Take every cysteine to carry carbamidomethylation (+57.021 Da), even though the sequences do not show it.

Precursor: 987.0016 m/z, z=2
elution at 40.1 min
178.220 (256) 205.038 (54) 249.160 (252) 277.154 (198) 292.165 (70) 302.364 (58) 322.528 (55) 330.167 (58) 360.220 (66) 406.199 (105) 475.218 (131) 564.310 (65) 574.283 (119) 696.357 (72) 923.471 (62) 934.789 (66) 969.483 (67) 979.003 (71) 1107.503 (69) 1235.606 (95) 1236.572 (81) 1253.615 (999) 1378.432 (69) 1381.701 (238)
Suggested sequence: YLESVKPFANQEEYKK (90%)
Calculated mass: 1971.9942 Da | Precursor error: -2.8 ppm | Cleavages seen: 5 of 15 | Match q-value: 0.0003 | Neutral mass: 1971.989 Da | Stretches of unproven order: Y1-L2, S4-V5, P7-Q11, E12-K16
Labelled peaks: 1253.615 (y10) | 249.160 (a2) | 1381.701 (y11) | 277.154 (b2) | 475.218 (b4-H2O) | 574.283 (b5-H2O) | 406.199 (b3) | 1235.606 (y10-H2O) | 1236.572 (y10-NH3) | 696.357 (y5) | 292.165 (int YK) | 330.167 (int LES)

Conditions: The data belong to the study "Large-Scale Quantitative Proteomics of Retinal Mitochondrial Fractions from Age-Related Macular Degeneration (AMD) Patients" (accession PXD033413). The sample was prepared from Homo sapiens. Cleaved with trypsin. Tandem mass spectra were obtained on Orbitrap Fusion Lumos.